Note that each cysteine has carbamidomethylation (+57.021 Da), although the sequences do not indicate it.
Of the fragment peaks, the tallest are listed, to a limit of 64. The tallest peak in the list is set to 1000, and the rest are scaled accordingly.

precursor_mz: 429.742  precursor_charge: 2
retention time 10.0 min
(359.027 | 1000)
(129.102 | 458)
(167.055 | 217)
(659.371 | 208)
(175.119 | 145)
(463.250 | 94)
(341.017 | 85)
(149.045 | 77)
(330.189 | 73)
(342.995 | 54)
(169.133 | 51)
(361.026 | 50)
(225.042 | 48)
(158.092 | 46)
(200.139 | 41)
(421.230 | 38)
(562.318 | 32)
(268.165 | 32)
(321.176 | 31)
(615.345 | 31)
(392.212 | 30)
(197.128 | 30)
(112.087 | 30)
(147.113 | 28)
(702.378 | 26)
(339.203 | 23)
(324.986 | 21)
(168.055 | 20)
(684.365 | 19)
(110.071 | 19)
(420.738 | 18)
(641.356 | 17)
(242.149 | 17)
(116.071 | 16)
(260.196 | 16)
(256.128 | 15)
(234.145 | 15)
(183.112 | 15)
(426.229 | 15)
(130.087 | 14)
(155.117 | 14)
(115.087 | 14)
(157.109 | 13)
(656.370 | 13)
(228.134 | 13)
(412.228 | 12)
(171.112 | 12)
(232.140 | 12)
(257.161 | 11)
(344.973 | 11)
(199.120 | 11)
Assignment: RSPITER - about even, 45%; else RSPLTER - about even, 45%
Fragment ions under the best match: 112.087 = immonium R-NH3, 157.109 = y1-H2O, 158.092 = y1-NH3, 175.119 = y1, 420.738 = p-H2O^2+, 421.230 = p-NH3^2+, 615.345 = y5, 656.370 = a6, 684.365 = b6, 702.378 = y6

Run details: Proteolysis: trypsin. Precursors were fragmented using HCD; instrument: Q Exactive.